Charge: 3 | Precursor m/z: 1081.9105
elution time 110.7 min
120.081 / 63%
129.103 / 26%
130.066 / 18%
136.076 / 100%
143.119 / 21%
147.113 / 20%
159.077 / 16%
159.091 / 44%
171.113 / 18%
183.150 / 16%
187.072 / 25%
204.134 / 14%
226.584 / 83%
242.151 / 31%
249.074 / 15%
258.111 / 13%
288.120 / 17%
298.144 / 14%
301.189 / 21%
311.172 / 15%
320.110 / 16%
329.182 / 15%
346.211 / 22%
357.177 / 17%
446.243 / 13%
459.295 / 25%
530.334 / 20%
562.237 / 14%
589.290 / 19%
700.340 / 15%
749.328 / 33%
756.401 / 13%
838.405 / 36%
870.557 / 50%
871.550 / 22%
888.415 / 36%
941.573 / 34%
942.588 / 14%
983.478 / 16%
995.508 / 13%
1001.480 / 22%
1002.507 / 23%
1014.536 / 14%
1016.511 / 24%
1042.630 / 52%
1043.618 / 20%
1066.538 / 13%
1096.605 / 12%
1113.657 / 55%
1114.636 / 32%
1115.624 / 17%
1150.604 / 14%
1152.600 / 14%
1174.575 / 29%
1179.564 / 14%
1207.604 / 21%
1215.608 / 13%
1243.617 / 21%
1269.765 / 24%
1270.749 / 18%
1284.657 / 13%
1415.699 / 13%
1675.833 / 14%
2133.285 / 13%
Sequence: LGSGETLDDILTSMNQVAEGVATAGAVIALAQK
Certainty: strong, 90%
Close rivals: none found
Modifications: none; Molecular formula: C138H235N37O50S; Calculated mass: 3242.6704 Da; Matched intensity: 33%; Bond coverage: 12 of 32
Assigned peaks: 1113.657 y12+; 1042.630 y11+; 870.557 y9+; 941.573 y10+; 129.103 y1-H2O+; 459.295 y4+; 1269.765 y14+; 1001.480 b10+; 346.211 y3+; 143.119 a2+; 147.113 y1+; 530.334 y5+; 171.113 b2+; 288.120 internal GET; 357.177 internal VAEG; 983.478 b10-H2O+; 329.182 y3-NH3+; 1284.657 b13-H2O+; 1215.608 b12+; 1415.699 b14-H2O+; 258.111 internal AEG

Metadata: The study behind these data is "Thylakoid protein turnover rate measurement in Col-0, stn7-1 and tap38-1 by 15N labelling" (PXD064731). The origin of the sample is Arabidopsis thaliana. Sample details: strain: Col-0; genotype: wild type; treatment: 15N metabolic labelling. The enzyme used for digestion was trypsin. Mass spectrometer: Orbitrap Exploris 240. Fragmentation method: HCD.